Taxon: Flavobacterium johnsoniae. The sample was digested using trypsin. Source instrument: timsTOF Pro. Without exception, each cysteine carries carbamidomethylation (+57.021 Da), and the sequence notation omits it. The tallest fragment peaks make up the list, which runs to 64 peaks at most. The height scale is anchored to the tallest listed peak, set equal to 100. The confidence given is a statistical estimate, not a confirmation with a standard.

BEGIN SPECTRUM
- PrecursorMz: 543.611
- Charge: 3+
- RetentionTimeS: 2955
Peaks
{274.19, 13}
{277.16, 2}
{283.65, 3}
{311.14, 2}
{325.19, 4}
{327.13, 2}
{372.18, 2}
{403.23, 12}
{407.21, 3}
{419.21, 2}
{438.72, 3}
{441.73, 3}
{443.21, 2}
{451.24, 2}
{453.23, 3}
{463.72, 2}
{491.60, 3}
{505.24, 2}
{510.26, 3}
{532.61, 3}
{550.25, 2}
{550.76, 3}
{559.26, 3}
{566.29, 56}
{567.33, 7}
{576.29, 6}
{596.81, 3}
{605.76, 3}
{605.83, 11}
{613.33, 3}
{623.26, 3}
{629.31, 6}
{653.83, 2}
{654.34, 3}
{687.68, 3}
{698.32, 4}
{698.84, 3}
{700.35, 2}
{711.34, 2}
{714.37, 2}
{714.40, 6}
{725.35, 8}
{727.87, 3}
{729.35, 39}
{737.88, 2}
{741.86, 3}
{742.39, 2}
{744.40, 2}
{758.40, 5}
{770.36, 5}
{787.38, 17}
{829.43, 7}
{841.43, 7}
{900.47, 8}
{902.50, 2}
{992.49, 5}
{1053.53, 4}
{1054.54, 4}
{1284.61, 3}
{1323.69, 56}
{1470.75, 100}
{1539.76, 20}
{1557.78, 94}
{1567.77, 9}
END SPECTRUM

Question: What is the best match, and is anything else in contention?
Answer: ASFNRPNLYYEVR
Probability: 99%

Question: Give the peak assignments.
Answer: 274.19: y2; 277.16: internal LY; 283.65: y4++; 325.19: internal PNL; 403.23: y3; 441.73: b8-H2O++; 559.26: b5-NH3; 566.29: y4; 576.29: b5; 596.81: y9-NH3++; 653.83: y10-NH3++; 654.34: y10-NH3++ iso1; 711.34: y5-H2O; 727.87: b12++; 729.35: y5; 770.36: b7-NH3; 787.38: b7; 900.47: b8; 1053.53: y8; 1054.54: y8 iso1; 1323.69: y10; 1470.75: y11; 1539.76: y12-H2O; 1557.78: y12

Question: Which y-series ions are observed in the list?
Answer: y2, y3, y4, y5, y8, y10, y11 and y12.

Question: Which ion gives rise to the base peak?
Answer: For m/z 1470.75, the assignment is y11: the last 11 residues (FNRPNLYYEVR), charge 1+.

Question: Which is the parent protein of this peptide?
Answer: DNA helicase RecQ (SAMN05444388_103268, A0A1M5KZ55), residues 204 to 216; the same sequence is also encoded elsewhere (other genes: 1).